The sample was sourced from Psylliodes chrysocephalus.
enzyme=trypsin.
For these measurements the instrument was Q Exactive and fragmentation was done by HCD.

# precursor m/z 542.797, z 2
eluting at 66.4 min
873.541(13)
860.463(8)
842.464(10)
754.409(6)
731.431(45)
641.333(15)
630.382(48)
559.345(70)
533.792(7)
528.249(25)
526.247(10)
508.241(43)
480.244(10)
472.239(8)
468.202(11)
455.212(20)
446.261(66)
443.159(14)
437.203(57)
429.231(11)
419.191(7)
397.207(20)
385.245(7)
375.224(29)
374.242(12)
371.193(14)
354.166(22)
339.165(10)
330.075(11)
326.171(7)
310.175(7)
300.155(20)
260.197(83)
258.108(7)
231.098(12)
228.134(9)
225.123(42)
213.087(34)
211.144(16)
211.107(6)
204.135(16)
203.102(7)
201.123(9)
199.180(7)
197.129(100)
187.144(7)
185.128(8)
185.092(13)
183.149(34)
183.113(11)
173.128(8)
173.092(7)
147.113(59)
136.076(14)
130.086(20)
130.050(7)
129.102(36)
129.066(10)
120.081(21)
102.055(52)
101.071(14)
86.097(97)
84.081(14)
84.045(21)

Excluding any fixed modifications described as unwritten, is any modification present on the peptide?
Yes, the peptide carries cyclisation to pyroglutamate on the N-terminus.

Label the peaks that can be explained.
197.129 = a(2) | 86.097 = L/I immonium | 260.197 = y(2) | 559.345 = y(5) | 446.261 = y(4) | 147.113 = y(1) | 437.203 = b(4)-H2O | 102.055 = E immonium | 630.382 = y(6) | 731.431 = y(7) | 508.241 = b(5)-H2O | 225.123 = b(2) | 129.102 = y(1)-H2O | 213.087 = int(ET-H2O) | 375.224 = y(3) | 354.166 = b(3) | 84.045 = a(1) | 300.155 = int(LAD) | 455.212 = b(4) | 130.086 = y(1)-NH3 | 371.193 = int(ALAD) | 84.081 = K-NH3 immonium | 101.071 = Q immonium | 231.098 = int(ET) | 429.231 = y(4)-NH3 | 842.464 = y(8)-H2O | 526.247 = b(5) | 185.128 = int(AL) | 533.792 = parent-H2O++ | 326.171 = a(3) | 173.092 = int(TA) | 203.102 = int(ET-CO)

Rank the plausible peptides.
{"(-17.03)-QIETALADIK": 0.99}

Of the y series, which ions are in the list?
y1, y2, y3, y4, y5, y6 and y7.

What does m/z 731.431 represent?
Peak at m/z 731.431, assigned y(7): the last 7 residues (TALADIK), charge 1+.